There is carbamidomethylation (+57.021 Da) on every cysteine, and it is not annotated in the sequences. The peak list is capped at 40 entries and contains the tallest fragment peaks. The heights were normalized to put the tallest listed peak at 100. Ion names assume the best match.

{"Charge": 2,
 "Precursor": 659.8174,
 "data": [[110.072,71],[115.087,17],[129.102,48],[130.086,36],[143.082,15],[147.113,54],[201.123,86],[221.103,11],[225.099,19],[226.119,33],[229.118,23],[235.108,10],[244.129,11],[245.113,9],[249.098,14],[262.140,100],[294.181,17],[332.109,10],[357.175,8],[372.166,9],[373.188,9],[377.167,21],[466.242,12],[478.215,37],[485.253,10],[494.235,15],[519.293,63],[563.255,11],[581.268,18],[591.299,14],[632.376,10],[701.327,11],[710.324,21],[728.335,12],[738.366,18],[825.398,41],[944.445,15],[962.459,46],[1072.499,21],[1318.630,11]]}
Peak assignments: 147.113 (y1 +K), 262.140 (y2 +D), 377.167 (y3 +D), 478.215 (y4 +T), 591.299 (y5 +I), 738.366 (y6 +F), 825.398 (y7 +S), 962.459 (y8 +H), 229.118 (b2 +DL), 357.175 (b3 +Q), 494.235 (b4 +H), 581.268 (b5 +S), 728.335 (b6 +F), 129.102 (y1-18), 130.086 (y1-17), 244.129 (y2-18), 245.113 (y2-17), 944.445 (y8-18), 1072.499 (y9-18), 563.255 (b5-18), 710.324 (b6-18), 201.123 (a2), 466.242 (a4), 1318.630 (p), 225.099 (HS internal), 235.108 (SF internal), 332.109 (TDD internal), 372.166 (HSF internal), 485.253 (HSFI internal), 110.072 (H immonium)
Best candidate: DLQHSFITDDK - confident, 99%
PTMs: none
Calculated mass: 1317.6201 Da
Share of listed intensity explained: 80%
Neutral mass: 1317.620 Da
Order not shown by the fragments: D1-L2

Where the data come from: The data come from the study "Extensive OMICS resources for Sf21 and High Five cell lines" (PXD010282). Organisms in this study: Spodoptera frugiperda and Trichoplusia ni. Recorded for this sample: strain: Sf21; material: cells; extract: tryptic peptides, high pH reversed-phase prefractionated; method: MaxQuant Andromeda peak list, HCD FTMS. Proteolysis was carried out with trypsin. These are deconvoluted peaks, so an ion of higher charge, the precursor included, can appear at its 1+ m/z.